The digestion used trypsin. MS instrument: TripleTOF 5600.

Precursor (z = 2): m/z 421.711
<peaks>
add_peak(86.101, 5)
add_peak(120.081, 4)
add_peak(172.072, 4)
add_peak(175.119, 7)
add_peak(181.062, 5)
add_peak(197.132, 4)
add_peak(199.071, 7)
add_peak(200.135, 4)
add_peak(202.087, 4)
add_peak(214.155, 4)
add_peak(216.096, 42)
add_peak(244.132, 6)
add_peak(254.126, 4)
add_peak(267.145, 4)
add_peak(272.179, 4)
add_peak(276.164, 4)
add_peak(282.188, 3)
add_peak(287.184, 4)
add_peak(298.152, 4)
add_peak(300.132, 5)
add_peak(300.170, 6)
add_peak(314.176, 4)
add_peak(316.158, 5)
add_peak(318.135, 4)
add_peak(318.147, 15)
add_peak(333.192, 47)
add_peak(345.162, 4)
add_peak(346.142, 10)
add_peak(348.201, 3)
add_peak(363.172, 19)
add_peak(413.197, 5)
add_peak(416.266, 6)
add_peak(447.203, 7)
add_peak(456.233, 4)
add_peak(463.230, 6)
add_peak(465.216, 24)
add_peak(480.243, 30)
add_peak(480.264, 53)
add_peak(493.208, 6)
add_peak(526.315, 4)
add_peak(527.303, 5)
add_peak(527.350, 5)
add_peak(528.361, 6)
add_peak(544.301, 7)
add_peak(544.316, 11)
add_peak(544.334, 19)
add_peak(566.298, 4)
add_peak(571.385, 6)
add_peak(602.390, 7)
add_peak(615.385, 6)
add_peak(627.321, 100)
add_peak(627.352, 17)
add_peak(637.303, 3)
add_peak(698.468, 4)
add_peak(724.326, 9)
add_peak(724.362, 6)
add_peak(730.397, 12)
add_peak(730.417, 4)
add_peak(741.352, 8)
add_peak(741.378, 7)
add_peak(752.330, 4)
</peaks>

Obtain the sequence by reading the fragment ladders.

Precursor neutral mass is 841.407 Da (m/z 421.711, charge state 2+).

y ions: C-terminus first, starting mass water plus a proton (19.018):
y1 175.119: +156.101 = R
y2 276.164: +101.045 = T
y3 333.192: +57.028 = G
y4 480.264: +147.072 = F
y5 627.321: +147.057 = F
y6 741.378: +114.057 = N
From the last y ion up to MH+: 101.04 = T

b ladder (N-terminus first), start = proton (1.007):
b2 216.096: +215.089 = a gap that may be N + T, or Q + S (this step gives no order)
b3 363.172: +147.076 = F

Answer: the peptide is TNFFGTR, with calculated mass 841.408 Da.

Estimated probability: 0.99
Peak annotations: 175.119 -> y1 +R, 276.164 -> y2 +T, 333.192 -> y3 +G, 480.264 -> y4 +F, 627.321 -> y5 +F, 741.378 -> y6 +N, 216.096 -> b2 +TN, 363.172 -> b3 +F, 316.158 -> y3-NH3, 463.230 -> y4-NH3, 199.071 -> b2-NH3, 345.162 -> b3-H2O, 346.142 -> b3-NH3, 493.208 -> b4-NH3, 413.197 -> prec-NH3^2+, 120.081 -> immonium F